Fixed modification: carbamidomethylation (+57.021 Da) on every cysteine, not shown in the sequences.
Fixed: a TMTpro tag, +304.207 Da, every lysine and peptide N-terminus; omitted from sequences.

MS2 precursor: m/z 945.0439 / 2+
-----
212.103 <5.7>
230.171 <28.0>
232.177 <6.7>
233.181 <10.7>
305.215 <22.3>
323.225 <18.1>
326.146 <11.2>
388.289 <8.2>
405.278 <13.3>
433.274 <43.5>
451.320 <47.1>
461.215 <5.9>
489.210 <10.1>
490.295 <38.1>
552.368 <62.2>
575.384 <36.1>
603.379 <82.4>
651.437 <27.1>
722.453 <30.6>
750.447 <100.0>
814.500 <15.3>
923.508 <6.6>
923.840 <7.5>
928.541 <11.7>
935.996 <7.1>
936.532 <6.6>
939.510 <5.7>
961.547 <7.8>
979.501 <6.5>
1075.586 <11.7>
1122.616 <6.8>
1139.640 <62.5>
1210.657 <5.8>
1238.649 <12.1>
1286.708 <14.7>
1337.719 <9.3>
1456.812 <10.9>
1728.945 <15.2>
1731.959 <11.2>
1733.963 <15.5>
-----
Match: QGLFPNNYVTK
Chance of being right: 0.99
Next best: n/a
Modifications: only the fixed ones | Calculated monoisotopic mass: 1888.0704 Da | Precursor error: +1.5 ppm | Intensity explained: 82% | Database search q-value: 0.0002 | Protein: Unconventional myosin-Ie (MYO1E, Q12965) | Protein positions: 1097-1107 | Taxon: Homo sapiens
Annotation:
-----
212.103 <5.7> <internal PN>
230.171 <28.0> <unassigned>
232.177 <6.7> <unassigned>
233.181 <10.7> <unassigned>
305.215 <22.3> <cleaved tag>
323.225 <18.1> <unassigned>
326.146 <11.2> <internal PNN>
388.289 <8.2> <unassigned>
405.278 <13.3> <a1>
433.274 <43.5> <b1>
451.320 <47.1> <y1>
461.215 <5.9> <unassigned>
489.210 <10.1> <internal PNNY>
490.295 <38.1> <b2>
552.368 <62.2> <y2>
575.384 <36.1> <a3>
603.379 <82.4> <b3>
651.437 <27.1> <y3>
722.453 <30.6> <a4>
750.447 <100.0> <b4>
814.500 <15.3> <y4>
923.508 <6.6> <unassigned>
923.840 <7.5> <unassigned>
928.541 <11.7> <y5>
935.996 <7.1> <unassigned>
936.532 <6.6> <p-NH3^2+>
939.510 <5.7> <unassigned>
961.547 <7.8> <b6>
979.501 <6.5> <unassigned>
1075.586 <11.7> <b7>
1122.616 <6.8> <y7-NH3>
1139.640 <62.5> <y7>
1210.657 <5.8> <a8>
1238.649 <12.1> <b8>
1286.708 <14.7> <y8>
1337.719 <9.3> <b9>
1456.812 <10.9> <y10>
1728.945 <15.2> <unassigned>
1731.959 <11.2> <unassigned>
1733.963 <15.5> <unassigned>
-----

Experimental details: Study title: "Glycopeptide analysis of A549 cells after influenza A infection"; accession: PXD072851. Conditions of this sample: organism: Homo sapiens; influenza A virus; strain: A549; material: cells; fraction: F13. The peptides result from digestion with trypsin. Note that fragmentation was by HCD.